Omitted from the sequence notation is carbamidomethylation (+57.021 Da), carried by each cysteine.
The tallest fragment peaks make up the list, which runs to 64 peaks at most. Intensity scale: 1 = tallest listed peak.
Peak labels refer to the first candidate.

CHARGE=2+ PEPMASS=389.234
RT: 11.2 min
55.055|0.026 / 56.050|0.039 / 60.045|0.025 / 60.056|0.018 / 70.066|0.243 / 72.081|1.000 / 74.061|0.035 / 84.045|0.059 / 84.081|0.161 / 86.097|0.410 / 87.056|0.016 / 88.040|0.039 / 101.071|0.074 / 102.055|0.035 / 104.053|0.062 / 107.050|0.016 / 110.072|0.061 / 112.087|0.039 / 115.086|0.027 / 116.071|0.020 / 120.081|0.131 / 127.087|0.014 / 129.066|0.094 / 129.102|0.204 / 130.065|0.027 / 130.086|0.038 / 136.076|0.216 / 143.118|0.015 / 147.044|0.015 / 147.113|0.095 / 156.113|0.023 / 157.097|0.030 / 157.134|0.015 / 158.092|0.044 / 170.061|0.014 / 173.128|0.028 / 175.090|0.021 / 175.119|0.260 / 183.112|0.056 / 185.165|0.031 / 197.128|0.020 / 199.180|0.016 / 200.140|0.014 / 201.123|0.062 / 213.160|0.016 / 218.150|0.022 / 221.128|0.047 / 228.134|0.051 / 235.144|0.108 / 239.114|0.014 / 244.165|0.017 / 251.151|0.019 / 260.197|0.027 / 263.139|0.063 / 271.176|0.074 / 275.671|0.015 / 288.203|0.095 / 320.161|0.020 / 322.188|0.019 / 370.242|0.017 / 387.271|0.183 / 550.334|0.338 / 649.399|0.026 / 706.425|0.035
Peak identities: {"175.12": "y1", "288.20": "y2", "387.27": "y3", "550.33": "y4", "275.67": "y4++", "649.40": "y5", "706.43": "y6", "129.07": "b2", "228.13": "b3", "158.09": "y1-NH3", "271.18": "y2-NH3", "370.24": "y3-NH3", "101.07": "a2", "200.14": "a3", "129.10": "int GV-CO", "157.10": "int GV", "185.17": "int VL-CO", "213.16": "int VL", "235.14": "int VY-CO", "263.14": "int VY", "320.16": "int GVY", "72.08": "imm(V)", "86.10": "imm(L/I)", "112.09": "imm(R-NH3)", "136.08": "imm(Y)"}
Proposed sequence: AGVYVLR
P(correct): 99%
Mods: none
Monoisotopic mass: 776.4545 Da
Matched intensity: 68%
Backbone bonds with an ion: 6 of 6
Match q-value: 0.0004
Neutral mass: 776.453 Da
Order not shown by the fragments: none

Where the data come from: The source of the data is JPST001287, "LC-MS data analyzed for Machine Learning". The analysed material came from Mus musculus. Sample conditions: strain: C57BL/6; material: liver; health: healthy adult male; extract: tryptic and Lys-C peptides. Proteins were proteolysed with trypsin. Acquisition instrument: Q Exactive.